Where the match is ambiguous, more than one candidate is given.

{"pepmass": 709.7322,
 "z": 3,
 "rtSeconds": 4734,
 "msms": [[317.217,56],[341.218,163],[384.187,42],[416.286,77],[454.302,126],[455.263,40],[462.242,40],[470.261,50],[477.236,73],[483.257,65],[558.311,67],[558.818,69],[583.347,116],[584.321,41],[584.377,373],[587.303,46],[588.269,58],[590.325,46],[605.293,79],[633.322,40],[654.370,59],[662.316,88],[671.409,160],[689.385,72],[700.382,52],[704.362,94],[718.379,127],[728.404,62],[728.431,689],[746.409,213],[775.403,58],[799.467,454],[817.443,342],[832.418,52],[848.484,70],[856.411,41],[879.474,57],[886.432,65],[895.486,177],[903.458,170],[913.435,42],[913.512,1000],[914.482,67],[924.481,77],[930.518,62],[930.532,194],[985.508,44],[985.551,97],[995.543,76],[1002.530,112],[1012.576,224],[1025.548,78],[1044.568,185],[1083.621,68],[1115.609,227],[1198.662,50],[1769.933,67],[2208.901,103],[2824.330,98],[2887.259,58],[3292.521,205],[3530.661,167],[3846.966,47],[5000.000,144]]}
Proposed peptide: LVQIEYALNAVNAGSPAVGIK
Chance of being right: 0.99
Modifications: none
Theoretical neutral mass: 2126.1736 Da
Precursor error: +0.6 ppm
Share of listed intensity explained: 61%
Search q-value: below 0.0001
Peak annotations:
mz,ion
317.217,y(3)
416.286,y(4)
584.377,y(6)
671.409,y(7)
728.431,y(8)
799.467,y(9)
913.512,y(10)
1012.576,y(11)
1083.621,y(12)
341.218,b(3)
454.302,b(4)
583.347,b(5)
746.409,b(6)
817.443,b(7)
930.532,b(8)
1044.568,b(9)
1115.609,b(10)
995.543,y(11)-NH3
590.325,y(13)-H2O^2+
1769.933,y(18)-NH3
728.404,b(6)-H2O
470.261,VQIE internal
477.236,IEYA internal

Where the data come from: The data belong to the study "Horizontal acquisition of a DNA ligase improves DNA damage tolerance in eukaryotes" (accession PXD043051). Derived from Adineta vaga. The digesting enzyme was trypsin. The instrument used was timsTOF Pro.